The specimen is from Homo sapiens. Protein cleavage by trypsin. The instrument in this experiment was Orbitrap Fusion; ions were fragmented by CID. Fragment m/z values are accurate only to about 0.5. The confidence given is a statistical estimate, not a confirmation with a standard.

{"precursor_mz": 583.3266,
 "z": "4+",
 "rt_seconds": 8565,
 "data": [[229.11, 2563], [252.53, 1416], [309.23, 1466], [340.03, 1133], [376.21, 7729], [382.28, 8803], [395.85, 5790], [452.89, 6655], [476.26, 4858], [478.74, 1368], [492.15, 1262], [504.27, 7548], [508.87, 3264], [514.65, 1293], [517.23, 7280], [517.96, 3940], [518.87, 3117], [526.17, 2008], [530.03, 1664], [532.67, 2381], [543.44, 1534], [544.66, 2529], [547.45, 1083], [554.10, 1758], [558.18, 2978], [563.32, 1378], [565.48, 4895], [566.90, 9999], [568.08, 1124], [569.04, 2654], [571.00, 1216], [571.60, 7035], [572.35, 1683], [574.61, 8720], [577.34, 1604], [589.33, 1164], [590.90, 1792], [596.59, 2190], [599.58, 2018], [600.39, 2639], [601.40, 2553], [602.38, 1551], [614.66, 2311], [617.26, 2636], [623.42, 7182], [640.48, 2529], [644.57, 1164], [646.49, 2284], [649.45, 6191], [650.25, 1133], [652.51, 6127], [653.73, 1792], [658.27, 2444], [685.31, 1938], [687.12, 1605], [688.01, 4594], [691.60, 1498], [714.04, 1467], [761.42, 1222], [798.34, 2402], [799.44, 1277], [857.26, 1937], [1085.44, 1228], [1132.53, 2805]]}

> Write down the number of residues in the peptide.
It has 17 residues.

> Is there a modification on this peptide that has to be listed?
Modified: yes (a TMT 6/10/11-plex tag on K16 and a TMT 6/10/11-plex tag on K17).

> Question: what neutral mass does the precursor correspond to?
It comes to 2329.277 Da, via (m/z − 1.00728) × 4.

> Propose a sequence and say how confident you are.
EEVGEEAIVELVENGK[+229.1629]K[+229.1629], 0.99

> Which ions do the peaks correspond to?
376.21 is y1 | 395.85 is y3 2+ | 452.89 is y4 2+ | 478.74 is b9 2+ | 492.15 is y9 3+ | 517.23 is y5 2+ | 526.17 is b5-H2O | 543.44 is b10 2+ | 566.90 is y6 2+ | 596.59 is y12 3+ | 623.42 is y7 2+ | 640.48 is b12-H2O 2+ | 649.45 is b12 2+ | 688.01 is y8 2+ | 691.60 is y15 3+ | 714.04 is b13 2+ | 857.26 is b8 | 1085.44 is b10 | 1132.53 is y6

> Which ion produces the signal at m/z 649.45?
Ion: b12 2+. m/z: 649.45. Corresponds to the first 12 residues (EEVGEEAIVELV), charge 2+.